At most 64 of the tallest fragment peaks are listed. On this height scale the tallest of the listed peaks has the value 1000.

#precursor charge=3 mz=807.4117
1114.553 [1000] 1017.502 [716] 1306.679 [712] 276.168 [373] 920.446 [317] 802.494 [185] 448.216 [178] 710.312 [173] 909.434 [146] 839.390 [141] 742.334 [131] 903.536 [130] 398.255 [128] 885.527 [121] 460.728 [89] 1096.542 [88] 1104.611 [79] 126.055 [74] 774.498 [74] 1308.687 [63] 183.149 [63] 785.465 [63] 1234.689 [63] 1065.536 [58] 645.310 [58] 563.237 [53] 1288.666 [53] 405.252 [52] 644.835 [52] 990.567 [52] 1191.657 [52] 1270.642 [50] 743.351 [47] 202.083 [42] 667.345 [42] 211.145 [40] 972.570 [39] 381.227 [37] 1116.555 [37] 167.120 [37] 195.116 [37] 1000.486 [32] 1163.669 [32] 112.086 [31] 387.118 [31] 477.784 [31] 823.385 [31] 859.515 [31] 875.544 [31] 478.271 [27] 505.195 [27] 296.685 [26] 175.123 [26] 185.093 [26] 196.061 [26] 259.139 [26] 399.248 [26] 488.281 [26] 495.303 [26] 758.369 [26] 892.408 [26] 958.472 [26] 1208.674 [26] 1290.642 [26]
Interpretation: QLRPPPLTSNSDPPPIFDGDTR
Estimated probability: 99%
Formula: C106H166N30O35
Theoretical neutral mass: 2419.2132 Da
Mass error: +0.0 ppm
Intensity explained: 79%
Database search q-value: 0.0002
From protein: glutathione transferase (LOC101508840, A0A1S2XSM5)
Organism: Cicer arietinum
Precursor neutral mass: 2419.213 Da
Identified fragments: 1114.55 -> y10; 1017.50 -> y9; 1306.68 -> b12; 276.17 -> y2; 920.45 -> y8; 802.49 -> b7; 448.22 -> y4; 710.31 -> y6; 903.54 -> b8; 398.26 -> b3; 885.53 -> b8-H2O; 460.73 -> y8++; 1096.54 -> y10-H2O; 1104.61 -> b10; 774.50 -> a7; 183.15 -> PL-CO internal; 785.47 -> b7-NH3; 563.24 -> y5; 1288.67 -> b12-H2O; 405.25 -> PPPL internal; 644.84 -> b12-H2O++; 990.57 -> b9; 1191.66 -> b11; 202.08 -> SN internal; 667.35 -> PPPIFD internal; 211.15 -> PL internal; 972.57 -> b9-H2O; 381.23 -> b3-NH3; 1000.49 -> y9-NH3; 112.09 -> imm(R-NH3); 823.39 -> y7; 875.54 -> a8; 478.27 -> b4-NH3; 296.69 -> b5++; 259.14 -> y2-NH3; 495.30 -> b4

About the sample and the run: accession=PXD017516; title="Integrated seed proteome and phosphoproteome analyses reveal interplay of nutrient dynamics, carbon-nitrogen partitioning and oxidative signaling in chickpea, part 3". Sample species: Cicer arietinum. Phosphoproteome study of chickpea seeds across three sequential developmental phases (nutrient synthesis, accumulation and utilization), spanning the photoheterotrophic developing seed to mature and germinating seeds. TiO2-enriched phosphopeptides from each phase were analysed in triplicate. Conditions of this sample: material: seed; extract: TiO2 phosphopeptide enrichment. Cleavage enzyme: trypsin. Instrument of acquisition: TripleTOF 6600.